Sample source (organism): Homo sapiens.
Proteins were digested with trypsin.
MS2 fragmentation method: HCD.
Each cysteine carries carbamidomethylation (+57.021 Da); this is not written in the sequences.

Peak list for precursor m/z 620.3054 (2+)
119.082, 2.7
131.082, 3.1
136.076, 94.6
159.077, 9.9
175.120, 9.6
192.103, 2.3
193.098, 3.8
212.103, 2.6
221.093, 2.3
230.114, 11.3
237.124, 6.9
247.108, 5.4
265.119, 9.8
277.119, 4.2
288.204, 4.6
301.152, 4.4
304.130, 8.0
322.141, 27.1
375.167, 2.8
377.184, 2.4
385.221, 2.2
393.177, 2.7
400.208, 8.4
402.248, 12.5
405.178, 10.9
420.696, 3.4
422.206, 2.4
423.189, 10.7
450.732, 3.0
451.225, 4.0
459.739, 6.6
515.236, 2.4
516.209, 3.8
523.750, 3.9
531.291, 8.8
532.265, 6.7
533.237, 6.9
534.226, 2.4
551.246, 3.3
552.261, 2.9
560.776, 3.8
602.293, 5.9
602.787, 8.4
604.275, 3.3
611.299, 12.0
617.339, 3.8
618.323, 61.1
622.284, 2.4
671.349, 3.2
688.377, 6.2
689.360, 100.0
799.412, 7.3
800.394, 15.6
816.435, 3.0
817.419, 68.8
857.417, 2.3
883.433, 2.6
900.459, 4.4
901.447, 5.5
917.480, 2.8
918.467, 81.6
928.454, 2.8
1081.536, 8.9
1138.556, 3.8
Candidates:
1. TGYTQASQ[+0.9840]NIR (99%)
PTMs: deamidation on Q8
Chemical formula: C51H82N16O20
Calculated monoisotopic mass: 1238.5891 Da
Precursor mass error: +5.7 ppm
Explained intensity: 91%
Backbone bonds with an ion: 10 of 10
Source protein: Pancreatic triacylglycerol lipase (PNLIP, P16233)
Protein positions: 129-139
Protein's organism: Homo sapiens
Residues the ladder does not order: none
Explained peaks: 175.120 (y(1)), 288.204 (y(2)), 402.248 (y(3)), 531.291 (y(4)), 618.323 (y(5)), 689.360 (y(6)), 817.419 (y(7)), 918.467 (y(8)), 459.739 (y(8)^2+), 1081.536 (y(9)), 1138.556 (y(10)), 159.077 (b(2)), 322.141 (b(3)), 423.189 (b(4)), 551.246 (b(5)), 622.284 (b(6)), 385.221 (y(3)-NH3), 301.152 (y(5)-NH3^2+), 671.349 (y(6)-H2O), 799.412 (y(7)-H2O), 800.394 (y(7)-NH3), 400.208 (y(7)-H2O^2+), 900.459 (y(8)-H2O), 901.447 (y(8)-NH3), 450.732 (y(8)-H2O^2+), 451.225 (y(8)-NH3^2+), 532.265 (y(9)-H2O^2+), 560.776 (y(10)-H2O^2+), 304.130 (b(3)-H2O), 405.178 (b(4)-H2O), 533.237 (b(5)-H2O), 534.226 (b(5)-NH3), 604.275 (b(6)-H2O), 131.082 (a(2)), 611.299 (precursor-H2O^2+), 193.098 (int GY-CO), 212.103 (int TQ-H2O), 221.093 (int GY), 230.114 (int TQ), 237.124 (int YT-CO), 247.108 (int YT-H2O), 265.119 (int YT), 375.167 (int YTQ-H2O), 393.177 (int YTQ), 136.076 (imm Y)